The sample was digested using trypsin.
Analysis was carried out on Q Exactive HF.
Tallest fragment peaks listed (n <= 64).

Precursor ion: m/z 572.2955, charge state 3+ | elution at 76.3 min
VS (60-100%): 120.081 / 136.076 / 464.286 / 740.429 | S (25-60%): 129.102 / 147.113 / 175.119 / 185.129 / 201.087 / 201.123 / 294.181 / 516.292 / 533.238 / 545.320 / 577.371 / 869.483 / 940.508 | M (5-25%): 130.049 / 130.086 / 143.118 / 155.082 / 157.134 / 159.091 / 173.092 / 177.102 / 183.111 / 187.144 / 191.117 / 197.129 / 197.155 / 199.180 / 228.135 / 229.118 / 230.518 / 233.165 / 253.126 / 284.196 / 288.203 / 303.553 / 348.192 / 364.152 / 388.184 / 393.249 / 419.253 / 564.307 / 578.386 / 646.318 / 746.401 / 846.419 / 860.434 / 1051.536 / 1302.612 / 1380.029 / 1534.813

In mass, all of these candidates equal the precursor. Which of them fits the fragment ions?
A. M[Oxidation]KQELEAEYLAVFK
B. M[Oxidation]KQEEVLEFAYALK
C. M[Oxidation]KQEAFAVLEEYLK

A, namely M[Oxidation]KQELEAEYLAVFK.

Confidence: 99%
Explained peaks: 120.081 [immonium F]; 129.102 [y1-H2O]; 130.086 [y1-NH3]; 136.076 [immonium Y]; 147.113 [y1]; 157.134 [internal-LA-CO]; 173.092 [internal-EA-CO]; 185.129 [internal-LA]; 197.129 [y3²⁺]; 201.087 [internal-EA]; 284.196 [internal-LAV]; 294.181 [y2]; 348.192 [internal-YLA]; 364.152 [internal-AEY]; 388.184 [b6²⁺]; 393.249 [y3]; 464.286 [y4]; 533.238 [b4]; 577.371 [y5]; 646.318 [b5]; 740.429 [y6]; 869.483 [y7]; 940.508 [y8]; 1051.536 [y9-H2O]